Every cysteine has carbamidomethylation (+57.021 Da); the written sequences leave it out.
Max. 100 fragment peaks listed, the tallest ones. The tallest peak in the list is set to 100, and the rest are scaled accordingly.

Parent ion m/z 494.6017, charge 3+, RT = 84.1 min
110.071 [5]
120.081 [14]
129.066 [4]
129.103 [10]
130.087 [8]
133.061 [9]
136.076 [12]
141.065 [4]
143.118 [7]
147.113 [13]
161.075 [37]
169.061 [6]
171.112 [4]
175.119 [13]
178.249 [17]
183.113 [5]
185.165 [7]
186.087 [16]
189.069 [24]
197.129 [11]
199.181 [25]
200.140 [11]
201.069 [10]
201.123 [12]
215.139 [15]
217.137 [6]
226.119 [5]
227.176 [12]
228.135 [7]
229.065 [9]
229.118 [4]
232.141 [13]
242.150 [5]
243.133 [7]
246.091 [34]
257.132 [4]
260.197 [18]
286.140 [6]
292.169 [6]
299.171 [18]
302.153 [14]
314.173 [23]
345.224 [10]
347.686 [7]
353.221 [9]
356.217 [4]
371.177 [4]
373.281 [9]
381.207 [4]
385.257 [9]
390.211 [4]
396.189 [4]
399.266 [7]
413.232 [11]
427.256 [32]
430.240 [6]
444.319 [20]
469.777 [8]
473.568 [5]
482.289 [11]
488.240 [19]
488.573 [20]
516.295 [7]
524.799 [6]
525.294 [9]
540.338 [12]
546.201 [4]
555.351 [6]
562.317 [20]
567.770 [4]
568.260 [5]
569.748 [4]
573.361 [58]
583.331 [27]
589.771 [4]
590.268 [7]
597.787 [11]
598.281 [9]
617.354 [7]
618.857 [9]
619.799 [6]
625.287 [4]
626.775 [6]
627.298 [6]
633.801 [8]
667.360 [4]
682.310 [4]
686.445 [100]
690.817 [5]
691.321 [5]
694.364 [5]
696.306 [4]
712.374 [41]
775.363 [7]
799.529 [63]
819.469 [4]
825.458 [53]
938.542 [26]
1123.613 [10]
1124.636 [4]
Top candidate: MNLGQILETHLGR (confident)
Formula: C63H108N20O19S
Bonds covered: 10 of 12
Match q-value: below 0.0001
Observed mass: 1480.783 Da
Order not fixed by the main ion series: M1-N2, G4-Q5
Fragment ions:
  110.071 immonium H
  175.119 y1+
  229.065 b2-NH3+
  232.141 y2+
  246.091 b2+
  292.169 y5++
  299.171 internal LGQ
  345.224 y3+
  347.686 y6-H2O++
  356.217 internal ILE
  413.232 y7++
  469.777 y8++
  482.289 y4+
  524.799 y9-H2O++
  525.294 y9-NH3++
  562.317 y10++
  583.331 y5+
  618.857 y11++
  667.360 y12-NH3++
  694.364 y6-H2O+
  712.374 y6+
  825.458 y7+
  938.542 y8+
  1123.613 y10+
Probably mixed in: GMIIEAILK (2+), giving y1+ 147.113, b2+ 189.069, y2+ 260.197, b3+ 302.153, y3+ 373.281, y4+ 444.319, y5+ 573.361, y6+ 686.445, y7+ 799.529

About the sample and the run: The sample material stems from Moorella thermoacetica ATCC 39073. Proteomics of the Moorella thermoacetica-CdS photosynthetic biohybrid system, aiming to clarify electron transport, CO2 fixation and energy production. The digestion used trypsin. Setup: Orbitrap Fusion Lumos, HCD.